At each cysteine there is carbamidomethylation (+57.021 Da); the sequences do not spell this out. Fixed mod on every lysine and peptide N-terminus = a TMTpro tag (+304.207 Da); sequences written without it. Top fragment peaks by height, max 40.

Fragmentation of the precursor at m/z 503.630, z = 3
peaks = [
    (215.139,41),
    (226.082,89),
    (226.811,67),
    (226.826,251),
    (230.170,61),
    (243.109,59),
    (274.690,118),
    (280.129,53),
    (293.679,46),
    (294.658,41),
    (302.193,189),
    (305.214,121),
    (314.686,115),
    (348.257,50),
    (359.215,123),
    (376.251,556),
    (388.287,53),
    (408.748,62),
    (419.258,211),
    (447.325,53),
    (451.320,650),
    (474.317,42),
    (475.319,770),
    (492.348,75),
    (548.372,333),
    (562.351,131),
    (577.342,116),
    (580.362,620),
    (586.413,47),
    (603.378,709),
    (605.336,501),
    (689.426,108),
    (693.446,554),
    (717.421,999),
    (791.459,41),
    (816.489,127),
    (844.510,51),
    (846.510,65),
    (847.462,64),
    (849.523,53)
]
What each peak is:
451.320,y1 +K
548.372,y2 +P
274.690,y2(2+)
791.459,y4 +EN
419.258,b1 +N
605.336,b2 +W
847.462,b4 +IE
577.342,a2
305.214,cleaved tag
Likeliest peptide: NWIENPK (99%)
Modified residues: only the fixed ones
Molecular formula: C57[13C]14H111N13[15N]4O18
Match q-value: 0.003
Measured neutral mass: 1507.868 Da
Stretches of unproven order: none
Probable second peptide in the scan: AVQNVLEK (3+, m/z 503.65): b2 475.319, y2 580.362, b3 603.378, y3 693.446, b4 717.421, b5 816.489

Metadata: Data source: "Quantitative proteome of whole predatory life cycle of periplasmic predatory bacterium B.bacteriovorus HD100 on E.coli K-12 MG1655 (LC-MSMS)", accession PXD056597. The material is from Bdellovibrio bacteriovorus HD100. Recorded for this sample: strain: HD100 and K-12 MG1655; material: cell pellet; genotype: wild type; medium: Ca/HEPES buffer. The proteins had been digested by trypsin. Acquisition instrument: Orbitrap Fusion Lumos.